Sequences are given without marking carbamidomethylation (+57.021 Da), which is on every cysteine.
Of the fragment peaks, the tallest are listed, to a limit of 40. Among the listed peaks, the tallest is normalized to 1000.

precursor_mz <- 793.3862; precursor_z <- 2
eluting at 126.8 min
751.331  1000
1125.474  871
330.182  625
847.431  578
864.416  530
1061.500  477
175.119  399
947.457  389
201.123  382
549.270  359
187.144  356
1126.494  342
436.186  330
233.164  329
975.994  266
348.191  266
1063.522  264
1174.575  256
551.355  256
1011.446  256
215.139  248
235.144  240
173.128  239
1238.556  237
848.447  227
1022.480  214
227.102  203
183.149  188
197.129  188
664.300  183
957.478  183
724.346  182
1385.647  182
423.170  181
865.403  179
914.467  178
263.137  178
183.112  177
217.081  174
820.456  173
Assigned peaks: y(3)+ +CEK (436.186), y(4)+ +L (549.270), y(5)+ +D (664.300), y(6)+ +S (751.331), y(7)+ +I (864.416), y(8)+ +M[+15.9949] (1011.446), y(9)+ +N (1125.474), y(10)+ +I (1238.556), y(11)+ +F (1385.647), b(2)+ +IS (201.123), b(3)+ +F (348.191), y(10)-CH4SO+ (1174.575), b(2)-H2O+ (183.112), b(3)-H2O+ (330.182), a(2)+ (173.128)
Best match: ISFINM[+15.9949]ISDLCEK
Confidence: high, 99%
Mass error: +3.2 ppm
Matched intensity: 47%
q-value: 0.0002
Order not shown by the fragments: I1-S2, C11-K13

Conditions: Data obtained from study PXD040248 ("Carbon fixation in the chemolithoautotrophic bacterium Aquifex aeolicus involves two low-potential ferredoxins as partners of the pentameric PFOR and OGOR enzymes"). This sample is of Aquifex aeolicus origin. Conditions of this sample: strain: VF5; material: cells; medium: SME mineral medium with H2/CO2 and thiosulfate; time: late exponential phase; extract: soluble fraction. Proteolytic enzyme: trypsin. Fragmentation by HCD; spectra measured on Q Exactive.